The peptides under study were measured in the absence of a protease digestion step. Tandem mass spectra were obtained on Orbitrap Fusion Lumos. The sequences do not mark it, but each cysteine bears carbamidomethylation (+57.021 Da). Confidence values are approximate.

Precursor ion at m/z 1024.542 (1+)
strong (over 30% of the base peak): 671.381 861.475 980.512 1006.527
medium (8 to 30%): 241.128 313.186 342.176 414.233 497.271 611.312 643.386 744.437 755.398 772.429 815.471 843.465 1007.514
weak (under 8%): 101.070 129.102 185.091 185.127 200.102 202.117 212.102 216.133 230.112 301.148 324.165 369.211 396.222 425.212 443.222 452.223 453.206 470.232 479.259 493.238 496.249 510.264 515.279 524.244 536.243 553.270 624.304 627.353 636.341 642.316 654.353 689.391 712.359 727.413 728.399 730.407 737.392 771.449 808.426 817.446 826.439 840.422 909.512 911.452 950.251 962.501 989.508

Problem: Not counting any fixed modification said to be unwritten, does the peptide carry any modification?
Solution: None to report.

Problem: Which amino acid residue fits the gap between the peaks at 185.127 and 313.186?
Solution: Subtraction gives 128.059, which matches the residue mass of glutamine (Q) (128.059).

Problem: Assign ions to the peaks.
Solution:
  510.264 y4
  611.312 y5 +T
  712.359 y6 +T
  840.422 y7 +Q
  911.452 y8 +A
  185.127 b2 +LA
  313.186 b3 +Q
  414.233 b4 +T
  515.279 b5 +T
  671.381 b6 +R
  772.429 b7 +T
  843.465 b8 +A
  493.238 y4-NH3
  396.222 b4-H2O
  497.271 b5-H2O
  654.353 b6-NH3
  755.398 b7-NH3
  826.439 b8-NH3
  643.386 a6
  744.437 a7
  815.471 a8
  1006.527 prec-H2O
  1007.514 prec-NH3
  301.148 int. AQT
  101.070 imm Q

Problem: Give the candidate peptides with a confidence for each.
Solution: LAQTTRTAY 99%

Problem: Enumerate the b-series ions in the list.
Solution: b2, b3, b4, b5, b6, b7 and b8.

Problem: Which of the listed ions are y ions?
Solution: y4, y5, y6, y7 and y8.